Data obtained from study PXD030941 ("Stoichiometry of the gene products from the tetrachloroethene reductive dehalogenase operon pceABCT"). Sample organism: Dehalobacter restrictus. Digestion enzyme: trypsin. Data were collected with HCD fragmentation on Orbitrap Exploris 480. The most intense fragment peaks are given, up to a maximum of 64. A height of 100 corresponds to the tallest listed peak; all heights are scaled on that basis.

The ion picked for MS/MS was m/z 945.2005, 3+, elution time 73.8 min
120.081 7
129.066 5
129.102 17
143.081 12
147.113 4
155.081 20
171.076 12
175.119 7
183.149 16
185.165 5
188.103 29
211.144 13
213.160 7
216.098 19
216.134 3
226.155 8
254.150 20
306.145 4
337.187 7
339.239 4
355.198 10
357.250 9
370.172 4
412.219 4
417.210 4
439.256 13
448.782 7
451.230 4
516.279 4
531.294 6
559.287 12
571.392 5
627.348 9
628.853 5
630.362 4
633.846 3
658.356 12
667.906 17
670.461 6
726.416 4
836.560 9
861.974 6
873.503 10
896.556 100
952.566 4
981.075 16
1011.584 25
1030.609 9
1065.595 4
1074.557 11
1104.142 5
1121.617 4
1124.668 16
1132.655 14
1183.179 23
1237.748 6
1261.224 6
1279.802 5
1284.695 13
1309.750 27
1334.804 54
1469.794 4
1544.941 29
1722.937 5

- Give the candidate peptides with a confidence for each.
  NTPGVTGFVGSGSKPIPLLDPEVAVILR [99%]

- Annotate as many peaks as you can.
  896.56: y8
1334.80: y12
188.10: a2
1544.94: y14
1309.75: y26^2
1011.58: y9
1183.18: y23^2
155.08: internal PG
254.15: internal PGV
216.10: b2
667.91: y12^2
1124.67: y10
981.08: y19^2
183.15: internal PI-CO
1132.66: y22^2
211.14: internal PI
439.26: internal PLLD
559.29: internal PGVTGF
355.20: internal TPGV
873.50: y26^3
1030.61: y20^2
226.16: internal KP
175.12: y1
213.16: internal VI
448.78: y8^2
120.08: imm F
1261.22: y25^2
670.46: y6
1237.75: y11
185.17: internal VI-CO
571.39: y5
1104.14: y21^2
451.23: b5-H2O
306.15: internal TGF
952.57: y18^2
339.24: internal KPI
370.17: b4
412.22: internal PGVTG
216.13: internal SK